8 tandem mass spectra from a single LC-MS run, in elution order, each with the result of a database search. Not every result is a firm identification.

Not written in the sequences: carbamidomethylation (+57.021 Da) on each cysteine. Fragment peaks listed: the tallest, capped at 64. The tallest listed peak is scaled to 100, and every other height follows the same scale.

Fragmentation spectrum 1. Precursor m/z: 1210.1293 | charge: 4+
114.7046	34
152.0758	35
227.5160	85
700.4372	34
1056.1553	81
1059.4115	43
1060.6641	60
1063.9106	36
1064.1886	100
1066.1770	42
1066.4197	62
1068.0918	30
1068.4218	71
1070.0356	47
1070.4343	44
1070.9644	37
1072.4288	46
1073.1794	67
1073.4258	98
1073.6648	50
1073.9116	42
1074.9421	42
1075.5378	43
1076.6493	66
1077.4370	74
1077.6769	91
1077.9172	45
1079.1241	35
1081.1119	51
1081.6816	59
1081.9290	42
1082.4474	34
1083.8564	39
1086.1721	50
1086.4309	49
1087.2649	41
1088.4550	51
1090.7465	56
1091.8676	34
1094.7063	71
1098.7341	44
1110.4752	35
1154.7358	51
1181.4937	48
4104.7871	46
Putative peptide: unknown

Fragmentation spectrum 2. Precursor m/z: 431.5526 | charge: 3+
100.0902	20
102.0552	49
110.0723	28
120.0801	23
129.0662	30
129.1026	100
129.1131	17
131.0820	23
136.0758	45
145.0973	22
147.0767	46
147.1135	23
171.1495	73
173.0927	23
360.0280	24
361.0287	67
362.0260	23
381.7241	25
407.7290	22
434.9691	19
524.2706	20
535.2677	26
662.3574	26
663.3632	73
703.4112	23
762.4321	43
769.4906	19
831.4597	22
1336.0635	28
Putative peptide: none found

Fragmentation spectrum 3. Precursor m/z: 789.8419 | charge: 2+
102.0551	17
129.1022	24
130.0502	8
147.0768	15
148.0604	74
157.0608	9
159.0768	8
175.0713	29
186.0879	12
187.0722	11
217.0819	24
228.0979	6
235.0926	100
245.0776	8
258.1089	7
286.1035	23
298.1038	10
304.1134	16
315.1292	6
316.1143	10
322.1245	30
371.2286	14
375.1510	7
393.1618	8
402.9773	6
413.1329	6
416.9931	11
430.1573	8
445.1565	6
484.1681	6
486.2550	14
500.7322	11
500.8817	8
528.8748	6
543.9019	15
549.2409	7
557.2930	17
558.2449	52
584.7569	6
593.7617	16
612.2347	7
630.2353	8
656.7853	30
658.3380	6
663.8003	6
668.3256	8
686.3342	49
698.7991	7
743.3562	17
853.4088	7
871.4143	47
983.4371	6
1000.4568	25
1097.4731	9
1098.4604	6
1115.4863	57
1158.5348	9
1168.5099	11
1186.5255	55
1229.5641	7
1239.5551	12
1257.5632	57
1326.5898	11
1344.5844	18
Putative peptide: no confident match

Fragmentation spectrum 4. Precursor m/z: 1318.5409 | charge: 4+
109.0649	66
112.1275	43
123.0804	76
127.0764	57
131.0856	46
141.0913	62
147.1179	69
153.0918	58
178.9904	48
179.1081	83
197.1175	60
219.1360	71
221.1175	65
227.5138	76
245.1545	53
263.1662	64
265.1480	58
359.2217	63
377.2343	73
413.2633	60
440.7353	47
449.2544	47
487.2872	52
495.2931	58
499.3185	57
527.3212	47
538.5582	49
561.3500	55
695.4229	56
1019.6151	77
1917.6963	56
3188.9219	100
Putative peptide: unknown

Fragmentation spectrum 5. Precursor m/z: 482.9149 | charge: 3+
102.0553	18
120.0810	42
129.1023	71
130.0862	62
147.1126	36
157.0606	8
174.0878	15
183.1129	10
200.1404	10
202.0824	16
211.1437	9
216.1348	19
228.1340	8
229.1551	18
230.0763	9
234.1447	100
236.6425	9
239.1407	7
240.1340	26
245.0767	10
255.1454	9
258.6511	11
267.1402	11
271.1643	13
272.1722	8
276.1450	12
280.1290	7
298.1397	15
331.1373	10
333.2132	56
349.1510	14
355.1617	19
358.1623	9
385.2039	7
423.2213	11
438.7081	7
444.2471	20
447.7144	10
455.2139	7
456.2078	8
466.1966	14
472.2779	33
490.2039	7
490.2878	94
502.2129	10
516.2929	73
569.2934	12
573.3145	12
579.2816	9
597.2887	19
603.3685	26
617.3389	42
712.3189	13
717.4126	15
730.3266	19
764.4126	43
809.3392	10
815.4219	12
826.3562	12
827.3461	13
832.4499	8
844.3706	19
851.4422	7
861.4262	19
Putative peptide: unidentified

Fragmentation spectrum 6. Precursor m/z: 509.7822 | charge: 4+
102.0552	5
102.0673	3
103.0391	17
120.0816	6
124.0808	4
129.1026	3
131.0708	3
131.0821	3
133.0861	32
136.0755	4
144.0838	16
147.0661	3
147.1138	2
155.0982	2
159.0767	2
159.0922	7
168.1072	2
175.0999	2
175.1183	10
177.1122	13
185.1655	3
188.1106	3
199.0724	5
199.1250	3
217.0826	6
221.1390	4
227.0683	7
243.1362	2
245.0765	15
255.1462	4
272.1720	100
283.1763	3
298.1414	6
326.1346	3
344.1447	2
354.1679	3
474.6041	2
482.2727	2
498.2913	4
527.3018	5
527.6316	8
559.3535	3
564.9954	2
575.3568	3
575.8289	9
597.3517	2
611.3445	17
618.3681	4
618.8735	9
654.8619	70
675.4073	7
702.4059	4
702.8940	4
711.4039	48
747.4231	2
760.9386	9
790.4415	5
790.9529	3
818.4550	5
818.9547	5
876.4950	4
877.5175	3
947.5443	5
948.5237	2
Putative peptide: EDVLSAWAGVRPLVRDPR, probability 95%
Chemical formula: C90H146N28O26
Theoretical neutral mass: 2035.0963 Da
Peaks accounted for: y(2) 272.1720, y(12) 2+ 711.4039, b(2) 245.0765, y(1) 175.1183, y(14) 3+ isotope 527.6316, b(2)-H2O 227.0683, immonium W 159.0922, a(2) 217.0826, y(14) 3+ 527.3018, a(1) 102.0552, y(14) 2+ 790.4415, y(13) 3+ 498.2913, y(2)-NH3 255.1462, y(12)-H2O 2+ 702.4059, y(11) 2+ 618.3681, y(12)-NH3 2+ 702.8940, b(3)-H2O 326.1346, internal SA-CO 131.0821, y(15) 3+ 564.9954, b(14) 2+ 747.4231, b(3) 344.1447, y(12) 3+ 474.6041, internal SA 159.0767

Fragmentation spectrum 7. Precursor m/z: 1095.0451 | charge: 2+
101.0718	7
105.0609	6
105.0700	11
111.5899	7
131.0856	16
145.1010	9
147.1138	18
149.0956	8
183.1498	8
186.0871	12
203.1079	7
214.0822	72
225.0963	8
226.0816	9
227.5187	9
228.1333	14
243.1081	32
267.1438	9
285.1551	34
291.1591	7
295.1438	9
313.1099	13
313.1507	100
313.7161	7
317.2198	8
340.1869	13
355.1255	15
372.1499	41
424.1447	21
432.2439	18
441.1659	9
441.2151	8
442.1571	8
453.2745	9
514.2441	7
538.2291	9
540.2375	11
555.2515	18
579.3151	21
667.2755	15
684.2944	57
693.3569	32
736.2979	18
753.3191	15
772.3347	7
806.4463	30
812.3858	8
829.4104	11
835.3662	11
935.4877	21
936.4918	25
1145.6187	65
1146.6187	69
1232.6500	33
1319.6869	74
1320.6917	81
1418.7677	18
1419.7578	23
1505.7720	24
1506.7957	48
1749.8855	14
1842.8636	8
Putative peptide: unidentified

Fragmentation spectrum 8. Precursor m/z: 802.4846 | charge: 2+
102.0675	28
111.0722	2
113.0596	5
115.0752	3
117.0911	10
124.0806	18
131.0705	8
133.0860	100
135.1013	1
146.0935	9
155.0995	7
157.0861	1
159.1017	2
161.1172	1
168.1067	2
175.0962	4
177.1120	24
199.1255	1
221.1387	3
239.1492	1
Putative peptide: none found

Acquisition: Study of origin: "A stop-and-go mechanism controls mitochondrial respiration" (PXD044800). Species of origin: Saccharomyces cerevisiae. The study asks how assembly of respiratory complex IV and ATP synthase (complex V) is coordinated in yeast mitochondria, identifying the protein Mra1 as a brake on complex IV assembly. Mitochondria from wild-type and knockout yeast were analysed by complexome profiling (blue-native gel slices) and by differential label-free proteomics of triplicate mitochondrial preparations. Sample conditions: material: mitochondria. The proteins had been digested by trypsin. Acquired on Orbitrap Exploris 480.